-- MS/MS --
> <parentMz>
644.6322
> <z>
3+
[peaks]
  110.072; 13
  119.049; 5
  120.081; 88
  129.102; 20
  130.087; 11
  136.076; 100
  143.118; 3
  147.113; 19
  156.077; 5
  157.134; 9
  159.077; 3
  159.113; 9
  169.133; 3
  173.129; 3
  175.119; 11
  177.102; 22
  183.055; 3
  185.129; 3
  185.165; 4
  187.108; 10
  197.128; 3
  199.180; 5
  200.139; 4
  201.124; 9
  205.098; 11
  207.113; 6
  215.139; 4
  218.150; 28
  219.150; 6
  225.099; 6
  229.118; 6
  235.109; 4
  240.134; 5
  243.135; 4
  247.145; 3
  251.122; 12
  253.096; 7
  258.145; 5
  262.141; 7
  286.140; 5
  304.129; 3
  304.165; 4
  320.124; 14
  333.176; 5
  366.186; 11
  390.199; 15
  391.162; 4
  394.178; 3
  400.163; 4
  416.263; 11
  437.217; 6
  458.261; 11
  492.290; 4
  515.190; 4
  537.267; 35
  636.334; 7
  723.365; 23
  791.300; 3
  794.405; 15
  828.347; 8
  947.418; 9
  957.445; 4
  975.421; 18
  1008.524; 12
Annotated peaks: 147.113 y(1) | 218.150 y(2) | 333.176 y(3) | 390.199 y(4) | 537.267 y(5) | 636.334 y(6) | 723.365 y(7) | 794.405 y(8) | 185.129 b(2) | 437.217 b(4) | 828.347 b(7) | 975.421 b(8) | 129.102 y(1)-H2O | 130.087 y(1)-NH3 | 200.139 y(2)-H2O | 201.124 y(2)-NH3 | 157.134 a(2) | 159.077 AS internal | 159.113 SV-CO internal | 177.102 FG-CO internal | 187.108 SV internal | 205.098 FG internal | 207.113 YA-CO internal | 219.150 VF-CO internal | 229.118 LN(deam) internal | 235.109 YA internal | 240.134 ASV-H2O internal | 247.145 VF internal | 258.145 ASV internal | 304.165 VFG internal | 320.124 FGD internal | 391.162 FGDA internal | 400.163 N(deam)HF internal | 515.190 N(deam)HFD internal | 110.072 immonium H | 120.081 immonium F | 136.076 immonium Y
ID: ALN(deam)HFDEFYASVFGDAK 0.95
Chemical formula: C90H122N20O28 | Monoisotopic mass: 1930.8737 Da | Mass error: +0.5 ppm | Intensity explained: 78% | Backbone bonds with an ion: 12 of 16 | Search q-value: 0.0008

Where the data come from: Species listed for the study: Spodoptera frugiperda and Trichoplusia ni. Recorded for this sample: strain: Sf21; material: cells; extract: tryptic peptides, high pH reversed-phase prefractionated; method: MaxQuant Andromeda peak list, HCD FTMS. Cleavage enzyme: trypsin. Note that fragments of known charge are reported as if singly charged.